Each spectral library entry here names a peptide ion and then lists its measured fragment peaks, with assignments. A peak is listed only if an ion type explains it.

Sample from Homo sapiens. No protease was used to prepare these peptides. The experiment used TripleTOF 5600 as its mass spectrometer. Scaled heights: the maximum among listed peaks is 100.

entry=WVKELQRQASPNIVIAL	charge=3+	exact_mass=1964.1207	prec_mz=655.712
#M/Z | int [%] | ion
132.102 | 7.26 | y1
159.093 | 3.00 | Imm-W
185.129 | 5.56 | y2-H2O
203.139 | 15.81 | y2
212.105 | 9.53 | int. PN
258.161 | 14.73 | a2
286.155 | 3.79 | b2
325.186 | 4.52 | int. PNI
543.295 | 3.00 | b4
1139.634 | 8.78 | b9
1208.662 | 2.95 | b10-H2O
1226.665 | 15.06 | b10
1409.765 | 3.91 | a12
1419.736 | 2.52 | b12-H2O
1420.740 | 5.65 | b12-NH3
1437.769 | 6.68 | b12
1522.843 | 16.37 | a13
1533.817 | 7.31 | b13-NH3
1550.844 | 74.80 | b13
1649.906 | 100.00 | b14
1762.985 | 31.88 | b15
1834.014 | 8.01 | b16
//
ID confidence: near certain

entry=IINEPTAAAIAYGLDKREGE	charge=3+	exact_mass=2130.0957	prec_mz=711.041
#M/Z | int [%] | ion
181.096 | 3.74 | int. PT-H2O
199.107 | 4.09 | int. PT
199.180 | 39.60 | a2
226.082 | 7.81 | int. NE-H2O
227.175 | 20.47 | b2
244.092 | 11.36 | int. NE
244.129 | 3.11 | int. DK
252.133 | 8.32 | int. PTA-H2O
270.145 | 7.49 | int. PTA
315.167 | 2.34 | int. TAAA
341.218 | 13.89 | b3
357.177 | 5.50 | int. INE
412.219 | 13.42 | int. PTAAA
442.264 | 2.68 | a4
470.262 | 8.13 | b4
490.227 | 5.05 | y4
525.305 | 6.01 | int. PTAAAI
618.321 | 49.15 | y5
661.343 | 2.37 | y12++
733.354 | 7.16 | y6
846.437 | 5.10 | y7
903.455 | 25.44 | y8
952.977 | 10.77 | y18++
1066.521 | 34.08 | y9
1119.543 | 3.63 | y10-H2O
1137.564 | 55.91 | y10
1250.650 | 28.69 | y11
1321.679 | 26.56 | y12
1392.716 | 25.56 | y13
1463.742 | 9.00 | y14
1564.814 | 6.30 | y15
1643.852 | 4.62 | y16-H2O
1661.858 | 100.00 | y16
1772.886 | 5.49 | y17-H2O
1790.896 | 16.43 | y17
1886.906 | 9.78 | y18-H2O
1904.946 | 81.84 | y18
2018.027 | 10.02 | y19
//
ID confidence: near certain